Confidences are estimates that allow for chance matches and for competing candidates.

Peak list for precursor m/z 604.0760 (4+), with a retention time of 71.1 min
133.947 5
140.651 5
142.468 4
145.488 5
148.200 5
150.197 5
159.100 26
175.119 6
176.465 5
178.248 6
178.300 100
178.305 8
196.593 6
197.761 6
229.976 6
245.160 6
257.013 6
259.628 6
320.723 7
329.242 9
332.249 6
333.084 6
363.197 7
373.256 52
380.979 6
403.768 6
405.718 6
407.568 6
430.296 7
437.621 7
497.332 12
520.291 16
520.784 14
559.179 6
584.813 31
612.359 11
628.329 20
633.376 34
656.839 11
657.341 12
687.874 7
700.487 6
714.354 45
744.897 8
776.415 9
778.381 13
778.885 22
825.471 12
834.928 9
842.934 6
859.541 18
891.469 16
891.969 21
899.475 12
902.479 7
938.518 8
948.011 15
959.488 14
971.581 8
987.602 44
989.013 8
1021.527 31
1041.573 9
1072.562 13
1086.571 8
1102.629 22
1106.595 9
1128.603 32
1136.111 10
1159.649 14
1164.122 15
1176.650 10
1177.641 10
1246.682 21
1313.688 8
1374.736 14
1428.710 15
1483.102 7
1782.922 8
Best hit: AGVKM[Oxidation]ILIQDGSQNTNVDKPLR [almost certain]
Elemental formula: C102H177N31O34S | Calculated monoisotopic mass: 2412.2795 Da | Precursor error: -1.9 ppm | From protein: Far upstream element-binding protein 2 (KHSRP, Q92945) | Organism: Homo sapiens | Precursor neutral mass: 2412.275 Da | Order not fixed by the main ion series: A1-V3, N16-V17, K19-L21
Peak identities: 175.119 [y1] | 159.100 [z1] | 497.332 [z4] | 612.359 [z5] | 825.471 [z7] | 520.784 [z9++] | 584.813 [z10++] | 628.329 [z11++] | 656.839 [z12++] | 714.354 [z13++] | 778.381 [z14++] | 834.928 [z15++] | 891.469 [z16++] | 948.011 [z17++] | 1021.527 [z18++] | 245.160 [c3] | 373.256 [c4] | 520.291 [c5] | 633.376 [c6] | 859.541 [c8] | 987.602 [c9] | 1102.629 [c10] | 1159.649 [c11] | 1246.682 [c12] | 1374.736 [c13] | 687.874 [c13++] | 744.897 [c14++] | 959.488 [c18++] | 1128.603 [c21++] | 1041.573 [z9+H] | 1313.688 [z12+H] | 1428.710 [z13+H] | 1782.922 [z16+H] | 657.341 [z12++ M+1] | 778.885 [z14++ M+1] | 891.969 [z16++ M+1]

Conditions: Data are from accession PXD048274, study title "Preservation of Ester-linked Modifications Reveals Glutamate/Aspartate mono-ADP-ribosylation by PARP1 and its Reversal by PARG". The sample derives from Homo sapiens. Experimental condition: strain: U2OS; material: cells; genotype: HPF1 knockout; treatment: hydrogen peroxide; dose: 2 mM; time: 10 min; extract: nuclear soluble fraction, mono-ADP-ribose peptide enrichment. Digestion: trypsin. Note that the data were acquired on Orbitrap Fusion Lumos with ETD fragmentation.